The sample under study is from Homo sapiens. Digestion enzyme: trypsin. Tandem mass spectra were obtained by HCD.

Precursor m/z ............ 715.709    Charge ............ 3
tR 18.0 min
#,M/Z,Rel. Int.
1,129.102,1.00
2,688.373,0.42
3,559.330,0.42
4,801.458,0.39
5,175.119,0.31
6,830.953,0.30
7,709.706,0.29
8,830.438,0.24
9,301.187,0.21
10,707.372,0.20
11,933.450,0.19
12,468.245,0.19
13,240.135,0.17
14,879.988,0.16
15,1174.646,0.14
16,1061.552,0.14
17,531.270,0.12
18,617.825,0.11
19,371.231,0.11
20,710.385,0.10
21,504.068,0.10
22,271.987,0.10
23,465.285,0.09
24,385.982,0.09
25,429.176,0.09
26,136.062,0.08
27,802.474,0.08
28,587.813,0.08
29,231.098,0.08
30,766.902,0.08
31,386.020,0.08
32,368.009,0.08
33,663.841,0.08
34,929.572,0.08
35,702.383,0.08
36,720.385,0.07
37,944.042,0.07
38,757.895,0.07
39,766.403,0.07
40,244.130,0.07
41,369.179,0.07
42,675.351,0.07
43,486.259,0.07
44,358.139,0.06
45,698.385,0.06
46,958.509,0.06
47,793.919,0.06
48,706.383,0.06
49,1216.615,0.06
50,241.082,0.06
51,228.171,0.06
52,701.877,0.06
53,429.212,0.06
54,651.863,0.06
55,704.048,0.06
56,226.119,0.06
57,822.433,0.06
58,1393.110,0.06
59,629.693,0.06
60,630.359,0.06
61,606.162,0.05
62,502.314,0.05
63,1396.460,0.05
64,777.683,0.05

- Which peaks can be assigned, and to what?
  y_1+ at 175.12 | y_5+ at 502.31 | y_6+ at 559.33 | y_7+ at 688.37 | y_8+ at 801.46 | y_9+ at 929.57 | y_9++ at 465.29 | y_13++ at 701.88 | y_14++ at 766.40 | y_15++ at 830.44 | y_16++ at 879.99 | y_17++ at 944.04 | b_4+ at 486.26 | b_13++ at 793.92 | y_14-NH3++ at 757.90 | b_2-H2O+ at 241.08 | b_3-H2O+ at 369.18 | b_4-H2O+ at 468.25 | b_11-H2O++ at 663.84 | b_12-H2O++ at 720.39 | a_2+ at 231.10 | prec-H2O+++ at 709.71 | int KLE at 371.23 | y_13++ iso1 at 702.38 | y_14++ iso1 at 766.90

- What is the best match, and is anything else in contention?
  EEKVKETQEDKLEGGAAKR (prob. 99%)

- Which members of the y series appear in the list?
  y1, y5, y6, y7, y8, y9, y13, y14, y15, y16 and y17.